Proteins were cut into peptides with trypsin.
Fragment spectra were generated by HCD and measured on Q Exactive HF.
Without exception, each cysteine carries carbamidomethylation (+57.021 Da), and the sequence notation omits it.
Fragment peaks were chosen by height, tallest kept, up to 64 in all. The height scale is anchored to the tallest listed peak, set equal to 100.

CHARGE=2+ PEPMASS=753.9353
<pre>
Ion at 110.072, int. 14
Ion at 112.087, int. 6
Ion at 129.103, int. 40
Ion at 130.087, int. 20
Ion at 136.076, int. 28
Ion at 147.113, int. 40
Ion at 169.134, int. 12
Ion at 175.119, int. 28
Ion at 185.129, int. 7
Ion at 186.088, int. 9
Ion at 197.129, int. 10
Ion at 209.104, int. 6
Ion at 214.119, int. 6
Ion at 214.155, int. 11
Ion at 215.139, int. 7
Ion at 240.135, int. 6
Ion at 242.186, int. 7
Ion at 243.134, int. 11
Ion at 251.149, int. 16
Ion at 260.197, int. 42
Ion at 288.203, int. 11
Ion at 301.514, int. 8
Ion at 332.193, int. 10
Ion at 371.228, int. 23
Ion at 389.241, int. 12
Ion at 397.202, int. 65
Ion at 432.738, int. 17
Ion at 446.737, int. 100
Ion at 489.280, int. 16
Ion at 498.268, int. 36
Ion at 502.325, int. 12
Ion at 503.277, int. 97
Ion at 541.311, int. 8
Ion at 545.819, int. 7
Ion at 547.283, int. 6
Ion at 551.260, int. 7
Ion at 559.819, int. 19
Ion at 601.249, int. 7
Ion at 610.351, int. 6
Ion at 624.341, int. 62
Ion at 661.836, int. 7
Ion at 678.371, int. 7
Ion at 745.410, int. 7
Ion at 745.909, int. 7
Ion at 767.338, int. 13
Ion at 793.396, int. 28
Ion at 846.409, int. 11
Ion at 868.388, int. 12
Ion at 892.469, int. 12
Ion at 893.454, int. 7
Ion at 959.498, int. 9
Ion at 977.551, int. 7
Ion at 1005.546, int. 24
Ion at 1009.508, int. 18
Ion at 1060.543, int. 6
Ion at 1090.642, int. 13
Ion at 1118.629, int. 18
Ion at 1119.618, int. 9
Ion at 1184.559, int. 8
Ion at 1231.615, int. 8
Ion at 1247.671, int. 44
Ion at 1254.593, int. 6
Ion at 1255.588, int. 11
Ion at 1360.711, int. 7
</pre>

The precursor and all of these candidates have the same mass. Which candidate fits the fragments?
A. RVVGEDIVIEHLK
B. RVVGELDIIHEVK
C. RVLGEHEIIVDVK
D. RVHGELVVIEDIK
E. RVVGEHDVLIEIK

(E)

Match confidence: near certain, 99%
Peak assignments: 446.74 = b8++, 503.28 = b9++, 397.20 = b7++, 624.34 = b11++, 1247.67 = b11, 260.20 = y2, 147.11 = y1, 129.10 = y1-H2O, 793.40 = b7, 1005.55 = b9, 371.23 = y3-H2O, 130.09 = y1-NH3, 559.82 = b10++, 1118.63 = b10, 110.07 = imm(H), 1090.64 = a10, 502.33 = y4, 892.47 = b8, 389.24 = y3, 243.13 = internal IE, 541.31 = b5, 242.19 = y2-H2O, 678.37 = b6, 215.14 = internal IE-CO, 977.55 = a9, 112.09 = imm(R-NH3)